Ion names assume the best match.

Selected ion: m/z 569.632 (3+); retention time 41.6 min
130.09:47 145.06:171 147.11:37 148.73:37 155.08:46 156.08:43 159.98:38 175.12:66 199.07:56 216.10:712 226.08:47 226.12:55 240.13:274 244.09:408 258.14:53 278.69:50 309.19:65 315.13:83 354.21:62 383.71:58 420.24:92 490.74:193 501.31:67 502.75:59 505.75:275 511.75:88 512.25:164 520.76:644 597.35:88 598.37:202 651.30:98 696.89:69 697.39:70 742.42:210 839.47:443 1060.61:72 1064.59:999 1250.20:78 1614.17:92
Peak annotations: y1 at 175.12, y4 at 501.31, y5 at 598.37, y7 at 742.42, y8 at 839.47, y8++ at 420.24, y11 at 1064.59, y14++ at 696.89, b2 at 244.09, b3 at 315.13, b11++ at 511.75, b2-H2O at 226.08, b11-H2O++ at 502.75, a1 at 145.06, a2 at 216.10, internal PG at 155.08, internal PGA at 226.12, internal EK-H2O at 240.13, internal EK at 258.14, internal KPGA at 354.21, y14++ M+1 at 697.39
Assignment: (cam)-DAAAEKPGAPGSPLNVR
Assignment confidence: medium, 70%
Other candidates: none in contention

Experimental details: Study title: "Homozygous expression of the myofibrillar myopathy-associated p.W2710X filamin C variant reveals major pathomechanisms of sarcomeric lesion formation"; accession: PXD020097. Species sampled: Mus musculus. Experimental condition: material: soleus muscle fiber sarcoplasm, laser-microdissected; extract: tryptic digest. Digestion: trypsin. These spectra were measured on Q Exactive.